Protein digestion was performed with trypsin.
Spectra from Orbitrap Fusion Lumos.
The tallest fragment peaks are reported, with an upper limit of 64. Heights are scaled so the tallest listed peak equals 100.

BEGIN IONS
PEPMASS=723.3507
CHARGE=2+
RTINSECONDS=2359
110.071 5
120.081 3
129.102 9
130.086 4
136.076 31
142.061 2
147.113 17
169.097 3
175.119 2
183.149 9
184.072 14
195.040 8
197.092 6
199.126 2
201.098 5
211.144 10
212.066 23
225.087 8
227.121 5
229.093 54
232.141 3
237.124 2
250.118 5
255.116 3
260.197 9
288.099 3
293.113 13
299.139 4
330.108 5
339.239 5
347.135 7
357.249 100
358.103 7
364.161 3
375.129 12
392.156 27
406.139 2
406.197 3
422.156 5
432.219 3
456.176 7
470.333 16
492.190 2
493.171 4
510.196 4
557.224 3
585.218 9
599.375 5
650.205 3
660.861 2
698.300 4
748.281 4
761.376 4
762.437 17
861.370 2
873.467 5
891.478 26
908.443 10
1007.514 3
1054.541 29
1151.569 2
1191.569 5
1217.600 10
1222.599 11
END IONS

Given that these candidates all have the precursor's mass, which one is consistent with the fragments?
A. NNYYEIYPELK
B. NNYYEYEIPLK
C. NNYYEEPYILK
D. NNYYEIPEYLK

Candidate B.

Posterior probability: 99%
Annotation: y1-H2O = 129.102; y1-NH3 = 130.086; Y immonium = 136.076; y1 = 147.113; internal IP-CO = 183.149; a2 = 201.098; internal IP = 211.144; b2-NH3 = 212.066; b2 = 229.093; y2 = 260.197; internal YE = 293.113; y3-H2O = 339.239; y3 = 357.249; a3 = 364.161; b3-NH3 = 375.129; b3 = 392.156; internal YEI = 406.197; internal EYE = 422.156; internal YYE = 456.176; y4 = 470.333; internal YEYE = 585.218; y5 = 599.375; y6 = 762.437; y7-H2O = 873.467; y7 = 891.478; y8 = 1054.541; y9 = 1217.600